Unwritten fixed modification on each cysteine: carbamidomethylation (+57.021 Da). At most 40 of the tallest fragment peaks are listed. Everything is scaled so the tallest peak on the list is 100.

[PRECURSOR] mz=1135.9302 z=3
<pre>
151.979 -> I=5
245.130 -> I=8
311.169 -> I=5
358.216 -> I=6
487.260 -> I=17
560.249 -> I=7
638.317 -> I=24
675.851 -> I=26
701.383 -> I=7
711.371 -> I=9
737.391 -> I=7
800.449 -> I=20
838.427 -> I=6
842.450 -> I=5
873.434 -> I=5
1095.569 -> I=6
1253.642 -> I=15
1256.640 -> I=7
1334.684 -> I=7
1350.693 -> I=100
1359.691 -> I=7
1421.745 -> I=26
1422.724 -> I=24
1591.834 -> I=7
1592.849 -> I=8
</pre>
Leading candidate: GKDCVPFLETLVVADVAGLAPGTGSLTVFTNEK
Confidence in the match: 0.90
Modifications: only the fixed ones | Chemical formula: C152H245N37O49S | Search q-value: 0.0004 | Precursor neutral mass: 3404.769 Da | Stretches of unproven order: G1-V5, P6-V12, V13-A17, G18-L19, G22-T23, G24-L26, F29-K33
Peak labels: 638.317 is y5 | 737.391 is y6 | 838.427 is y7 | 1095.569 is y10 | 1253.642 is y12 | 1350.693 is y13 | 675.851 is y13^2 | 1421.745 is y14 | 711.371 is y14^2 | 1591.834 is y16 | 560.249 is b5 | 1359.691 is b12 | 245.130 is int PF | 358.216 is int PFL | 487.260 is int PFLE | 1592.849 is y16 iso1

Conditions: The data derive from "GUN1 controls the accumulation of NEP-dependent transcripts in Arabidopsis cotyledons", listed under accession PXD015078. The sample under study is from Arabidopsis thaliana. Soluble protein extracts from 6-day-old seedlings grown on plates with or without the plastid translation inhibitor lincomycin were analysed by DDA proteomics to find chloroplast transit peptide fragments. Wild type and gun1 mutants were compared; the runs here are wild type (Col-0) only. Sample conditions: strain: Col-0; genotype: wild type; material: seedlings (cotyledons); treatment: lincomycin; time: 6 days after sowing; extract: soluble protein fraction. enzyme=trypsin. Run on Q Exactive.